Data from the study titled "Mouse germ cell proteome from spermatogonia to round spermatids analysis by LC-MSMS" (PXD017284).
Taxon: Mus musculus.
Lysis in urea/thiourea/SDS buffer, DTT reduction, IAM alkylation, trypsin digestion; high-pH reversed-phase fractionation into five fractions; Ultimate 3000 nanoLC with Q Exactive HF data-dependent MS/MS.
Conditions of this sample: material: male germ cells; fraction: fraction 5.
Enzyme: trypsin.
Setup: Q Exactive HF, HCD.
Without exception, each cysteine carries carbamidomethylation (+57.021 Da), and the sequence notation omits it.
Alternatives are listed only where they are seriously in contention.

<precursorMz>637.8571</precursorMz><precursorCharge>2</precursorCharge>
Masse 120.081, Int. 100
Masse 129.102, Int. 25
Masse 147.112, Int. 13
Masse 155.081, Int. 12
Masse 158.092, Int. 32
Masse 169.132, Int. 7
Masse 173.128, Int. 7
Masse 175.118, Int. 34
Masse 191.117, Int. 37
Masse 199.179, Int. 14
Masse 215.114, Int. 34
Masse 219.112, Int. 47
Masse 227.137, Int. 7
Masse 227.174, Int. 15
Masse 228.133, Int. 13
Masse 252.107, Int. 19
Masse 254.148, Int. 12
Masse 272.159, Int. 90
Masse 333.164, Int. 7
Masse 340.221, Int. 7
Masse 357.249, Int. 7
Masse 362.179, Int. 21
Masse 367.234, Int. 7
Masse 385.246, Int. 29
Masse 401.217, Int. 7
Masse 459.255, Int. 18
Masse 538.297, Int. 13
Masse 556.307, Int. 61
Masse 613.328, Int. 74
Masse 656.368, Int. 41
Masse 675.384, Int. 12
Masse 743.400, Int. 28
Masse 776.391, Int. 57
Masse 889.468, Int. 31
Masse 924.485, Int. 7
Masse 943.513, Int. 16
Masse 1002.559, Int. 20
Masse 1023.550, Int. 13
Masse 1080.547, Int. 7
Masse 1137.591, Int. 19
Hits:
#1 FALSLSPGVQQK (fairly high)
Formula: C58H95N15O17
Mass error: -2.7 ppm
Bond coverage: 5 of 11
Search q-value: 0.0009
Protein: Myeloid differentiation primary response protein MyD88 (Myd88, P22366)
Location: 239-250
Precursor neutral mass: 1273.700 Da
Order not fixed by the main ion series: F1-A2, S4-L5, P7-Q11
Assignments:
| m/z | ion |
|---|---|
| 147.112 | y1 |
| 656.368 | y6 |
| 743.400 | y7 |
| 943.513 | y9 |
| 219.112 | b2 |
| 129.102 | y1-H2O |
| 401.217 | b4-H2O |
| 191.117 | a2 |
| 254.148 | int. PGV |
| 120.081 | F immonium |
Probably co-isolated: TGILLYGPPGTGK, charge 2, m/z 637.36; its peaks: b3 272.159, y5 459.255, y6 556.307, y7 613.328, y8 776.391, y9 889.468, y10 1002.559